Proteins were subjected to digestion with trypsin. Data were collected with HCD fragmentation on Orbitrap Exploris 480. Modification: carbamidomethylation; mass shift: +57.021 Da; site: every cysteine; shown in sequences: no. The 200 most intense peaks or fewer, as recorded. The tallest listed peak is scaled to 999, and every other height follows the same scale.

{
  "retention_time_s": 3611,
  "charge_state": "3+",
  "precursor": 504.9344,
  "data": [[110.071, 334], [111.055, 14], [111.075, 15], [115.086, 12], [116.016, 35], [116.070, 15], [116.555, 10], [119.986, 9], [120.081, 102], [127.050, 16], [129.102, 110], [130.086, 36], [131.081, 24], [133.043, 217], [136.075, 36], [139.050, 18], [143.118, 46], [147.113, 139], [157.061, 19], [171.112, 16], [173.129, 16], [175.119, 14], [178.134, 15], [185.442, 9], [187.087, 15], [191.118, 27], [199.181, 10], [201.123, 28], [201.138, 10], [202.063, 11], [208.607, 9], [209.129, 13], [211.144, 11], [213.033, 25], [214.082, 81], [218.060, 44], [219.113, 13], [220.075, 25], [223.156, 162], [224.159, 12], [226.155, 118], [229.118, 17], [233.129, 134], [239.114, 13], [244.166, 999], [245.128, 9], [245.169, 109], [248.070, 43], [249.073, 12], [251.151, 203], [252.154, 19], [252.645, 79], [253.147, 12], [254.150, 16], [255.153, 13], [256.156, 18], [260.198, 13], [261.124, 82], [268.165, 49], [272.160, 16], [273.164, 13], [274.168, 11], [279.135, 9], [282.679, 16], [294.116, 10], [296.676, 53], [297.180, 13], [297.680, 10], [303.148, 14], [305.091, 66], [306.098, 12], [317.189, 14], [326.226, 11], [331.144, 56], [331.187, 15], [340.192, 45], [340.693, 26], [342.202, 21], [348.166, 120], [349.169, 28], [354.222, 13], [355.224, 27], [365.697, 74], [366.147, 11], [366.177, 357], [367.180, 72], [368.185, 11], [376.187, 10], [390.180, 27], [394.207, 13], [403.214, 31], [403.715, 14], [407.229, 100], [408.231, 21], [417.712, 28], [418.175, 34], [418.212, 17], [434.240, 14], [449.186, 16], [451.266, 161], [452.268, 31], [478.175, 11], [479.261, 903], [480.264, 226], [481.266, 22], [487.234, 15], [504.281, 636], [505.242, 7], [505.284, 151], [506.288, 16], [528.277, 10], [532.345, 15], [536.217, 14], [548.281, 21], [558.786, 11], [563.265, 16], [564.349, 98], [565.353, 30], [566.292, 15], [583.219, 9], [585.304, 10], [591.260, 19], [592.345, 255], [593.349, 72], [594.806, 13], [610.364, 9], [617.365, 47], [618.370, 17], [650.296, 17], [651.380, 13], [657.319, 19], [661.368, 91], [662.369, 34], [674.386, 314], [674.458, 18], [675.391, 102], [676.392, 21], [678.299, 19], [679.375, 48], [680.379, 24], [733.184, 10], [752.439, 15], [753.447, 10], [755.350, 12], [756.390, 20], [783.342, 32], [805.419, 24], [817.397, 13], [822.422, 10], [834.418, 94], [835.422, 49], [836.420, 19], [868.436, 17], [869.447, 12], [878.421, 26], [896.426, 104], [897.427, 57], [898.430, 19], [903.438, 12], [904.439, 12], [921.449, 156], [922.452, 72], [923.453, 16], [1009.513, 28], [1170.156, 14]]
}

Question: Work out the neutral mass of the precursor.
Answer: That works out to 1511.781 Da: (m/z − 1.00728) × 3.

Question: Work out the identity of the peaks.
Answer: 147.113 [y1 +K] | 244.166 [y2 +P] | 407.229 [y3 +Y] | 252.645 [y4²⁺ +P] | 617.365 [y5 +L] | 674.386 [y6 +G] | 834.418 [y7 +C] | 417.712 [y7²⁺] | 921.449 [y8 +S] | 251.151 [b2 +HI] | 366.177 [b3 +D] | 479.261 [b4 +L] | 592.345 [b5 +I] | 296.676 [b5²⁺] | 679.375 [b6 +S] | 340.192 [b6²⁺] | 896.426 [b8 +CG] | 1009.513 [b9 +L] | 129.102 [y1-H2O] | 130.086 [y1-NH3] | 226.155 [y2-H2O] | 817.397 [y7-NH3] | 903.438 [y8-H2O] | 348.166 [b3-H2O] | 661.368 [b6-H2O] | 331.187 [b6-H2O²⁺] | 878.421 [b8-H2O] | 223.156 [a2] | 451.266 [a4] | 564.349 [a5] | 651.380 [a6] | 868.436 [a8] | 143.118 [internal GL-CO] | 171.112 [internal GL] | 173.129 [internal IS-CO] | 201.123 [internal IS] | 211.144 [internal LP] | 218.060 [internal CG] | 220.075 [internal SC-CO] | 229.118 [internal ID] | 233.129 [internal PY-CO] | 248.070 [internal SC] | 261.124 [internal PY] | 268.165 [internal GLP] | 305.091 [internal SCG] | 331.144 [internal CGL] | 342.202 [internal IDL] | 418.175 [internal ISCG] | 110.071 [immonium H] | 133.043 [immonium C(cam)] | 136.075 [immonium Y] | 111.075 [immonium H M+1] | 224.159 [a2 M+1] | 245.169 [y2 M+1] | 249.073 [internal SC M+1] | 252.154 [b2 M+1] | 253.147 [y4²⁺ M+1] | 297.180 [b5²⁺ M+1] | 306.098 [internal SCG M+1] | 340.693 [b6²⁺ M+1] | 349.169 [b3-H2O M+1] | 367.180 [b3 M+1] | 368.185 [b3 M+2] | 408.231 [y3 M+1] | 418.212 [y7²⁺ M+1] | 452.268 [a4 M+1] | 480.264 [b4 M+1] | 481.266 [b4 M+2] | 565.353 [a5 M+1] | 593.349 [b5 M+1] | 618.370 [y5 M+1] | 662.369 [b6-H2O M+1] | 675.391 [y6 M+1] | 676.392 [y6 M+2] | 680.379 [b6 M+1] | 835.422 [y7 M+1] | 836.420 [y7 M+2] | 869.447 [a8 M+1] | 897.427 [b8 M+1] | 898.430 [b8 M+2] | 904.439 [y8-H2O M+1] | 922.452 [y8 M+1] | 923.453 [y8 M+2]

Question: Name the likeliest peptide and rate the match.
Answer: HIDLISCGLPYPK [0.99]

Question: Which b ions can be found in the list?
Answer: b2, b3, b4, b5, b6, b8 and b9.